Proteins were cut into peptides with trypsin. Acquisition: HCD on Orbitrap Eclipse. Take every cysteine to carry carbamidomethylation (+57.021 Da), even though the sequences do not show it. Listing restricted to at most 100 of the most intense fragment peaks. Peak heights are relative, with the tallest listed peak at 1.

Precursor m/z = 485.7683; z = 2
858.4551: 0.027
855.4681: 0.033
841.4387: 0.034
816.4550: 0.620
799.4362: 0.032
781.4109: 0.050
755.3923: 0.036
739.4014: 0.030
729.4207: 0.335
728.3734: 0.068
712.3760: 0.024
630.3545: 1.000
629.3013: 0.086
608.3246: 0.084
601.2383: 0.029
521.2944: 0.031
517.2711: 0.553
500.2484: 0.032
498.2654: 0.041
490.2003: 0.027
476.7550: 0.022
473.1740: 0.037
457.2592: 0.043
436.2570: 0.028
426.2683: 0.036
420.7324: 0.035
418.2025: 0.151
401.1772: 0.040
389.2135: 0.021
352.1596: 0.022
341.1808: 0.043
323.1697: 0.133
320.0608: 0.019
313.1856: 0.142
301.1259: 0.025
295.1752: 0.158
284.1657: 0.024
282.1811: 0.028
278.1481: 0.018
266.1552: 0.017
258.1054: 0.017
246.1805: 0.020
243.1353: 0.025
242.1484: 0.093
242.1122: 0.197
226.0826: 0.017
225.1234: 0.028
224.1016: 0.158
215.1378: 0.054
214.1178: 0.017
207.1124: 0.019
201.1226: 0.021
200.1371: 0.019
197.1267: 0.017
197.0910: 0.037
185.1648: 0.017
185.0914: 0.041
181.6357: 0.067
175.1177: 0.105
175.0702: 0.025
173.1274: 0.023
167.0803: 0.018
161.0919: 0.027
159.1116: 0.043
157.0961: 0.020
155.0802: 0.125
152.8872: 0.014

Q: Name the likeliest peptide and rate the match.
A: GPSVIVNER
Confidence: confident

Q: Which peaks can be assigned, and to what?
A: 155.0802 b2, 157.0961 int(PS-CO), 167.0803 int(PS-H2O), 175.1177 y1, 185.0914 int(PS), 214.1178 a3, 224.1016 b3-H2O, 242.1122 b3, 313.1856 a4, 323.1697 b4-H2O, 341.1808 b4, 401.1772 y3-NH3, 418.2025 y3, 426.2683 int(VIVN), 436.2570 b5-H2O, 457.2592 y8++, 500.2484 y4-NH3, 517.2711 y4, 630.3545 y5, 729.4207 y6, 816.4550 y7

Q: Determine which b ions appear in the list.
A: b2, b3 and b4.

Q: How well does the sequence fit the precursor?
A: Calculation gives m/z 485.7694, hence an error of -2.4 ppm.

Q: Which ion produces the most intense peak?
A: Identity of m/z 630.3545: y5 - the last 5 residues (IVNER), charge 1+.